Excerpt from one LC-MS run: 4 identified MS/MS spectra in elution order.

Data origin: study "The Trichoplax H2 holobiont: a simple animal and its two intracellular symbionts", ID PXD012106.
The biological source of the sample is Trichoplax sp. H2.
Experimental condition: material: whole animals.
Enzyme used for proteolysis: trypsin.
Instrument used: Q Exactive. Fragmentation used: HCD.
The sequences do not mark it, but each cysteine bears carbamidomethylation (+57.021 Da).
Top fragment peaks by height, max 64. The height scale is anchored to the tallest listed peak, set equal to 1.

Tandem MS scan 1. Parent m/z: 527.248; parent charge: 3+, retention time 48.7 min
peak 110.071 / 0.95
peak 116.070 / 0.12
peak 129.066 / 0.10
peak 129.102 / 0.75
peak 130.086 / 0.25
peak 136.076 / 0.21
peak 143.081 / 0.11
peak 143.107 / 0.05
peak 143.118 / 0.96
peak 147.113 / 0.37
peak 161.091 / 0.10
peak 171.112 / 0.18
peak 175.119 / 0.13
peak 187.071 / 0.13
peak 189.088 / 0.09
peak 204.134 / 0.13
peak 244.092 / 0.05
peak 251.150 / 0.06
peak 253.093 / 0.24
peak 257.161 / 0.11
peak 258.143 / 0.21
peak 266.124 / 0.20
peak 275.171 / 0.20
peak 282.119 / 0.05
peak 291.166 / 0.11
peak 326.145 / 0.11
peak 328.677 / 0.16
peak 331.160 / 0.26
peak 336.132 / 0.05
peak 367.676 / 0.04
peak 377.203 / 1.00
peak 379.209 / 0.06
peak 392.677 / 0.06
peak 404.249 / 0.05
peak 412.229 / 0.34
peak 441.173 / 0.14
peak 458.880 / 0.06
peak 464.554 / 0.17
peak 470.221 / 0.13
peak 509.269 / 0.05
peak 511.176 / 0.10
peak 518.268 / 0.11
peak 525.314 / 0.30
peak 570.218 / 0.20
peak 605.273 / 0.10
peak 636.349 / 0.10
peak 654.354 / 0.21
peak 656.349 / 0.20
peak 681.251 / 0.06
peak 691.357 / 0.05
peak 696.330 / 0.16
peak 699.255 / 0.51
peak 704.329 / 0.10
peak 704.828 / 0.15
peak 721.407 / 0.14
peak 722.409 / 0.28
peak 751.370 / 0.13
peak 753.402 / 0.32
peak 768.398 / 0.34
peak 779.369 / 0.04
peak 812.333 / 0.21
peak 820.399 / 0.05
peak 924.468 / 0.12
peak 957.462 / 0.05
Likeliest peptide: STHDEELNELHQK (99%)
Precursor neutral mass: 1578.722 Da
Annotation:
peak 110.071 / 0.95 (imm. H)
peak 116.070 / 0.12 (none)
peak 129.066 / 0.10 (none)
peak 129.102 / 0.75 (y(1)-H2O)
peak 130.086 / 0.25 (y(1)-NH3)
peak 136.076 / 0.21 (none)
peak 143.081 / 0.11 (none)
peak 143.107 / 0.05 (none)
peak 143.118 / 0.96 (none)
peak 147.113 / 0.37 (y(1))
peak 161.091 / 0.10 (a(2))
peak 171.112 / 0.18 (none)
peak 175.119 / 0.13 (none)
peak 187.071 / 0.13 (none)
peak 189.088 / 0.09 (b(2))
peak 204.134 / 0.13 (none)
peak 244.092 / 0.05 (none)
peak 251.150 / 0.06 (none)
peak 253.093 / 0.24 (none)
peak 257.161 / 0.11 (y(2)-H2O)
peak 258.143 / 0.21 (y(2)-NH3)
peak 266.124 / 0.20 (none)
peak 275.171 / 0.20 (y(2))
peak 282.119 / 0.05 (none)
peak 291.166 / 0.11 (none)
peak 326.145 / 0.11 (b(3))
peak 328.677 / 0.16 (none)
peak 331.160 / 0.26 (none)
peak 336.132 / 0.05 (none)
peak 367.676 / 0.04 (none)
peak 377.203 / 1.00 (none)
peak 379.209 / 0.06 (LHQ internal)
peak 392.677 / 0.06 (none)
peak 404.249 / 0.05 (none)
peak 412.229 / 0.34 (y(3))
peak 441.173 / 0.14 (b(4))
peak 458.880 / 0.06 (none)
peak 464.554 / 0.17 (y(11)+++)
peak 470.221 / 0.13 (none)
peak 509.269 / 0.05 (none)
peak 511.176 / 0.10 (HDEE internal)
peak 518.268 / 0.11 (none)
peak 525.314 / 0.30 (y(4))
peak 570.218 / 0.20 (b(5))
peak 605.273 / 0.10 (none)
peak 636.349 / 0.10 (y(5)-H2O)
peak 654.354 / 0.21 (y(5))
peak 656.349 / 0.20 (none)
peak 681.251 / 0.06 (b(6)-H2O)
peak 691.357 / 0.05 (none)
peak 696.330 / 0.16 (y(11)++)
peak 699.255 / 0.51 (b(6))
peak 704.329 / 0.10 (none)
peak 704.828 / 0.15 (none)
peak 721.407 / 0.14 (none)
peak 722.409 / 0.28 (none)
peak 751.370 / 0.13 (y(6)-NH3)
peak 753.402 / 0.32 (none)
peak 768.398 / 0.34 (y(6))
peak 779.369 / 0.04 (none)
peak 812.333 / 0.21 (b(7))
peak 820.399 / 0.05 (none)
peak 924.468 / 0.12 (none)
peak 957.462 / 0.05 (none)

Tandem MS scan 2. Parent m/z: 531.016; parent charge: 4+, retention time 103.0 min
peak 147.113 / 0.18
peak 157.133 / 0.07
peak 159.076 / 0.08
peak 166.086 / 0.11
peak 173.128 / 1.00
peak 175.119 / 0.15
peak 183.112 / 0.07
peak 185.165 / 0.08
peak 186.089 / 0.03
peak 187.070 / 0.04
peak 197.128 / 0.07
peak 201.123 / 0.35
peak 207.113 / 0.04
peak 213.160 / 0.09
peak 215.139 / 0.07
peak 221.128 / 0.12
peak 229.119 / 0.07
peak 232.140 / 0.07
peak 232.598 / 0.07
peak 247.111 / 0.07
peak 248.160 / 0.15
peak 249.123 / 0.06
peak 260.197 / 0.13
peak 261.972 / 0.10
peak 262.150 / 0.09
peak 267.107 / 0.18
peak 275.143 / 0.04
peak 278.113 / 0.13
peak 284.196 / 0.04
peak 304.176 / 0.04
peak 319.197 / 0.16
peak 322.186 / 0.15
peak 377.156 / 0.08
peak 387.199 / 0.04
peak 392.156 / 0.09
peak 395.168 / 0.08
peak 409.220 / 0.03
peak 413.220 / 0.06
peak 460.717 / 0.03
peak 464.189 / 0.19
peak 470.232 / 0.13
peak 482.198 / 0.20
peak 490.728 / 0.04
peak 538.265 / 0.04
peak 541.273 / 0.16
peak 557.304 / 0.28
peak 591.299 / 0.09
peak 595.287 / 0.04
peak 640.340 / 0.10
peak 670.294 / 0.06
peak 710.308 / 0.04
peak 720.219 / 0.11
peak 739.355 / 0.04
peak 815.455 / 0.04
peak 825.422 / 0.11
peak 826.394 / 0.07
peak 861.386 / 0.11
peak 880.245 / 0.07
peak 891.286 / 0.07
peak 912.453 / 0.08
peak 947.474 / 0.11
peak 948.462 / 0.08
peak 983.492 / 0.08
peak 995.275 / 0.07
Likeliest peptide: SLAIHPDGVTM[Oxidation]ASGQVAGHEK (90%)
Precursor neutral mass: 2120.035 Da
Annotation:
peak 147.113 / 0.18 (y(1))
peak 157.133 / 0.07 (none)
peak 159.076 / 0.08 (none)
peak 166.086 / 0.11 (none)
peak 173.128 / 1.00 (a(2))
peak 175.119 / 0.15 (none)
peak 183.112 / 0.07 (b(2)-H2O)
peak 185.165 / 0.08 (none)
peak 186.089 / 0.03 (none)
peak 187.070 / 0.04 (none)
peak 197.128 / 0.07 (none)
peak 201.123 / 0.35 (b(2))
peak 207.113 / 0.04 (y(3)++)
peak 213.160 / 0.09 (none)
peak 215.139 / 0.07 (none)
peak 221.128 / 0.12 (none)
peak 229.119 / 0.07 (none)
peak 232.140 / 0.07 (none)
peak 232.598 / 0.07 (none)
peak 247.111 / 0.07 (none)
peak 248.160 / 0.15 (none)
peak 249.123 / 0.06 (none)
peak 260.197 / 0.13 (none)
peak 261.972 / 0.10 (none)
peak 262.150 / 0.09 (none)
peak 267.107 / 0.18 (none)
peak 275.143 / 0.04 (none)
peak 278.113 / 0.13 (none)
peak 284.196 / 0.04 (none)
peak 304.176 / 0.04 (none)
peak 319.197 / 0.16 (none)
peak 322.186 / 0.15 (AIH internal)
peak 377.156 / 0.08 (none)
peak 387.199 / 0.04 (b(8)-H2O++)
peak 392.156 / 0.09 (none)
peak 395.168 / 0.08 (AGHE internal)
peak 409.220 / 0.03 (none)
peak 413.220 / 0.06 (none)
peak 460.717 / 0.03 (none)
peak 464.189 / 0.19 (none)
peak 470.232 / 0.13 (y(4))
peak 482.198 / 0.20 (none)
peak 490.728 / 0.04 (none)
peak 538.265 / 0.04 (none)
peak 541.273 / 0.16 (y(5))
peak 557.304 / 0.28 (none)
peak 591.299 / 0.09 (none)
peak 595.287 / 0.04 (none)
peak 640.340 / 0.10 (y(6))
peak 670.294 / 0.06 (none)
peak 710.308 / 0.04 (none)
peak 720.219 / 0.11 (none)
peak 739.355 / 0.04 (none)
peak 815.455 / 0.04 (none)
peak 825.422 / 0.11 (y(8))
peak 826.394 / 0.07 (none)
peak 861.386 / 0.11 (none)
peak 880.245 / 0.07 (none)
peak 891.286 / 0.07 (none)
peak 912.453 / 0.08 (y(9))
peak 947.474 / 0.11 (none)
peak 948.462 / 0.08 (none)
peak 983.492 / 0.08 (y(10))
peak 995.275 / 0.07 (none)

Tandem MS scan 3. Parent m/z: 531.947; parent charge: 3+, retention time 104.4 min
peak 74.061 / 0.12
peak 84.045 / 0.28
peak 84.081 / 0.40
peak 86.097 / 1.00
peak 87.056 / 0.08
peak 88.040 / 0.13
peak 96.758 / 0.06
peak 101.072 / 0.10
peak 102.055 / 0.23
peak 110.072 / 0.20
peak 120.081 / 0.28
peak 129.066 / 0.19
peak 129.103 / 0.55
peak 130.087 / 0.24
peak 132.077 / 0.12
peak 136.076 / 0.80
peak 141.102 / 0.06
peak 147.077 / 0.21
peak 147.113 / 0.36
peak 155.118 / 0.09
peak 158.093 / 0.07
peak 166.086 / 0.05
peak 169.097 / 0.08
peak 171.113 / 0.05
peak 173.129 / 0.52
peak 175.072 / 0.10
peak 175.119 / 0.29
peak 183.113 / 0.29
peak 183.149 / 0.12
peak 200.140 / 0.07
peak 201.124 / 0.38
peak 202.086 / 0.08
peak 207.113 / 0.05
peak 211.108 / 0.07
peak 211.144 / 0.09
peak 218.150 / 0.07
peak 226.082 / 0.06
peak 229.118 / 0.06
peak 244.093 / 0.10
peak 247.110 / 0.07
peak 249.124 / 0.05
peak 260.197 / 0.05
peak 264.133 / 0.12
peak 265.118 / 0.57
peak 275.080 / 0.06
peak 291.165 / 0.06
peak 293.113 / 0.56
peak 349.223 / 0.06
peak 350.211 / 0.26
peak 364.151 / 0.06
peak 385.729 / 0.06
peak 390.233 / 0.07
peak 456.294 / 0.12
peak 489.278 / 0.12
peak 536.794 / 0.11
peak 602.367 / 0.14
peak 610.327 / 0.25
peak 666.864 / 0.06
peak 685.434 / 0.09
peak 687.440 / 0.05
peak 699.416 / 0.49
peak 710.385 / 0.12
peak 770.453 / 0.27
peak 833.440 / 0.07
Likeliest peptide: SSSIFGSARPVDTAAK (90%)
Precursor neutral mass: 1592.819 Da
Annotation:
peak 74.061 / 0.12 (y(1)++)
peak 84.045 / 0.28 (none)
peak 84.081 / 0.40 (imm. K-NH3)
peak 86.097 / 1.00 (imm. L/I)
peak 87.056 / 0.08 (none)
peak 88.040 / 0.13 (imm. D)
peak 96.758 / 0.06 (none)
peak 101.072 / 0.10 (none)
peak 102.055 / 0.23 (none)
peak 110.072 / 0.20 (none)
peak 120.081 / 0.28 (imm. F)
peak 129.066 / 0.19 (none)
peak 129.103 / 0.55 (y(1)-H2O)
peak 130.087 / 0.24 (y(1)-NH3)
peak 132.077 / 0.12 (none)
peak 136.076 / 0.80 (none)
peak 141.102 / 0.06 (none)
peak 147.077 / 0.21 (a(2))
peak 147.113 / 0.36 (y(1))
peak 155.118 / 0.09 (none)
peak 158.093 / 0.07 (none)
peak 166.086 / 0.05 (none)
peak 169.097 / 0.08 (none)
peak 171.113 / 0.05 (none)
peak 173.129 / 0.52 (none)
peak 175.072 / 0.10 (b(2))
peak 175.119 / 0.29 (none)
peak 183.113 / 0.29 (none)
peak 183.149 / 0.12 (none)
peak 200.140 / 0.07 (y(2)-H2O)
peak 201.124 / 0.38 (y(2)-NH3)
peak 202.086 / 0.08 (none)
peak 207.113 / 0.05 (none)
peak 211.108 / 0.07 (none)
peak 211.144 / 0.09 (none)
peak 218.150 / 0.07 (y(2))
peak 226.082 / 0.06 (none)
peak 229.118 / 0.06 (none)
peak 244.093 / 0.10 (b(3)-H2O)
peak 247.110 / 0.07 (none)
peak 249.124 / 0.05 (none)
peak 260.197 / 0.05 (none)
peak 264.133 / 0.12 (none)
peak 265.118 / 0.57 (none)
peak 275.080 / 0.06 (none)
peak 291.165 / 0.06 (none)
peak 293.113 / 0.56 (none)
peak 349.223 / 0.06 (none)
peak 350.211 / 0.26 (none)
peak 364.151 / 0.06 (none)
peak 385.729 / 0.06 (none)
peak 390.233 / 0.07 (y(4))
peak 456.294 / 0.12 (none)
peak 489.278 / 0.12 (none)
peak 536.794 / 0.11 (y(11)++)
peak 602.367 / 0.14 (none)
peak 610.327 / 0.25 (y(12)++)
peak 666.864 / 0.06 (y(13)++)
peak 685.434 / 0.09 (none)
peak 687.440 / 0.05 (none)
peak 699.416 / 0.49 (none)
peak 710.385 / 0.12 (y(14)++)
peak 770.453 / 0.27 (none)
peak 833.440 / 0.07 (none)

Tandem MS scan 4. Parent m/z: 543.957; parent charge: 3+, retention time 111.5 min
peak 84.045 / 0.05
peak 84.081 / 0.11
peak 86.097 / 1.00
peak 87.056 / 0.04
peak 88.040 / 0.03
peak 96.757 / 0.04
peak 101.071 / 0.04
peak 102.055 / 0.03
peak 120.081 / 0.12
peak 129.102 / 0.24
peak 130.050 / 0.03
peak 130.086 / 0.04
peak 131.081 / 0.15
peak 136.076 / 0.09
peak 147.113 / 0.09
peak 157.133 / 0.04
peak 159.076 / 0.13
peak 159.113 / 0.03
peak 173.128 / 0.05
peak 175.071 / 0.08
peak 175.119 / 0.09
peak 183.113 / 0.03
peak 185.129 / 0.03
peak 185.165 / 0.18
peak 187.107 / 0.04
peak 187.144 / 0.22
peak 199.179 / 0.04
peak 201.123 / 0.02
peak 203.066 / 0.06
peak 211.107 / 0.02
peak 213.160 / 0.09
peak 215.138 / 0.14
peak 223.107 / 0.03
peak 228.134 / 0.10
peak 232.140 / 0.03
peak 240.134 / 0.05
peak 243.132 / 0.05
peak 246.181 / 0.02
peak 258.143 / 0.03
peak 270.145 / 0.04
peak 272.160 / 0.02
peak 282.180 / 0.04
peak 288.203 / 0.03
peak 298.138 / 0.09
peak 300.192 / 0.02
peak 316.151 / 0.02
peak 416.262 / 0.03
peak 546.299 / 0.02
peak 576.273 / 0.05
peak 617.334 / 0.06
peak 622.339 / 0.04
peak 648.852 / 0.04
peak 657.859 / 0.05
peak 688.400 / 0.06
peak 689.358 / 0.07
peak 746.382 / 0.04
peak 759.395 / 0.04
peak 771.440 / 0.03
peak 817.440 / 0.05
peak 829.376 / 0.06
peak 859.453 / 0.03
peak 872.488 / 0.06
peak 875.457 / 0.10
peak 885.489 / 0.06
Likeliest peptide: DSLATEKNNLQQLR (99%)
Precursor neutral mass: 1628.849 Da
Annotation:
peak 84.045 / 0.05 (imm. E-H2O)
peak 84.081 / 0.11 (imm. K-NH3)
peak 86.097 / 1.00 (imm. L/I)
peak 87.056 / 0.04 (imm. N)
peak 88.040 / 0.03 (a(1))
peak 96.757 / 0.04 (none)
peak 101.071 / 0.04 (imm. Q)
peak 102.055 / 0.03 (imm. E)
peak 120.081 / 0.12 (none)
peak 129.102 / 0.24 (none)
peak 130.050 / 0.03 (none)
peak 130.086 / 0.04 (none)
peak 131.081 / 0.15 (none)
peak 136.076 / 0.09 (none)
peak 147.113 / 0.09 (none)
peak 157.133 / 0.04 (none)
peak 159.076 / 0.13 (none)
peak 159.113 / 0.03 (none)
peak 173.128 / 0.05 (none)
peak 175.071 / 0.08 (a(2))
peak 175.119 / 0.09 (y(1))
peak 183.113 / 0.03 (none)
peak 185.129 / 0.03 (none)
peak 185.165 / 0.18 (none)
peak 187.107 / 0.04 (none)
peak 187.144 / 0.22 (none)
peak 199.179 / 0.04 (none)
peak 201.123 / 0.02 (none)
peak 203.066 / 0.06 (b(2))
peak 211.107 / 0.02 (none)
peak 213.160 / 0.09 (none)
peak 215.138 / 0.14 (none)
peak 223.107 / 0.03 (none)
peak 228.134 / 0.10 (none)
peak 232.140 / 0.03 (none)
peak 240.134 / 0.05 (none)
peak 243.132 / 0.05 (none)
peak 246.181 / 0.02 (none)
peak 258.143 / 0.03 (none)
peak 270.145 / 0.04 (none)
peak 272.160 / 0.02 (SLA internal)
peak 282.180 / 0.04 (none)
peak 288.203 / 0.03 (y(2))
peak 298.138 / 0.09 (b(3)-H2O)
peak 300.192 / 0.02 (none)
peak 316.151 / 0.02 (b(3))
peak 416.262 / 0.03 (y(3))
peak 546.299 / 0.02 (none)
peak 576.273 / 0.05 (none)
peak 617.334 / 0.06 (none)
peak 622.339 / 0.04 (y(10)++)
peak 648.852 / 0.04 (y(11)-H2O++)
peak 657.859 / 0.05 (y(11)++)
peak 688.400 / 0.06 (none)
peak 689.358 / 0.07 (none)
peak 746.382 / 0.04 (none)
peak 759.395 / 0.04 (none)
peak 771.440 / 0.03 (y(6))
peak 817.440 / 0.05 (none)
peak 829.376 / 0.06 (none)
peak 859.453 / 0.03 (none)
peak 872.488 / 0.06 (none)
peak 875.457 / 0.10 (none)
peak 885.489 / 0.06 (y(7))